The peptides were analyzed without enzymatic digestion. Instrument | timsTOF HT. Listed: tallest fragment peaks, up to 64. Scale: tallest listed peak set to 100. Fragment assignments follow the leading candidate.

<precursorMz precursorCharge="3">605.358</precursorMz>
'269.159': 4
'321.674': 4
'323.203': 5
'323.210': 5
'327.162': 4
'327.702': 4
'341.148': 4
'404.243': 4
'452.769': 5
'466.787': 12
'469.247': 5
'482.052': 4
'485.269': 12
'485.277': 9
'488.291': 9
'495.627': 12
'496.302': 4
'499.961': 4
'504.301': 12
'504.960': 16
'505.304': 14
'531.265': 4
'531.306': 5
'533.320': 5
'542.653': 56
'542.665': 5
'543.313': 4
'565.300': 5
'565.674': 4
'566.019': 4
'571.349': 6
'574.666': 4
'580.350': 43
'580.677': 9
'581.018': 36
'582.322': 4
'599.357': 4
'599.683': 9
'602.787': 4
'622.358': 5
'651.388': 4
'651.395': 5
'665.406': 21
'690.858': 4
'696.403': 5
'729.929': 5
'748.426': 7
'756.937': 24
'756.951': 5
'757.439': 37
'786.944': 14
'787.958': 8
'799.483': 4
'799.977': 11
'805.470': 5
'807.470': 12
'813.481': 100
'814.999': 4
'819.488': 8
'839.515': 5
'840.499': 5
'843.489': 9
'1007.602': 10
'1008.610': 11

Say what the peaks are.
ion	m/z
internal PPK	323.210
internal NEP	341.148
b7++	404.243
b8++	452.769
b4	485.269
b9++	488.291
y10++	504.301
b5-NH3	565.300
b5	582.322
prec-H2O+++	599.357
prec-NH3+++	599.683
internal PRQGVL	651.395
y13++	665.406
y14++	729.929
b14-NH3++	748.426
b14++	756.937
b14++ isotope	757.439
y15++	786.944
b7	807.470
b15++	813.481
y8	839.515
y16++	843.489
y10	1007.602
y10 isotope	1008.610

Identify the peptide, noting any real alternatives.
- KINEPPKPAPRQGVLLG [0.99]

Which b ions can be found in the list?
b4, b5, b7, b8, b9, b14 and b15.

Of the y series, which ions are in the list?
y8, y10, y13, y14, y15 and y16.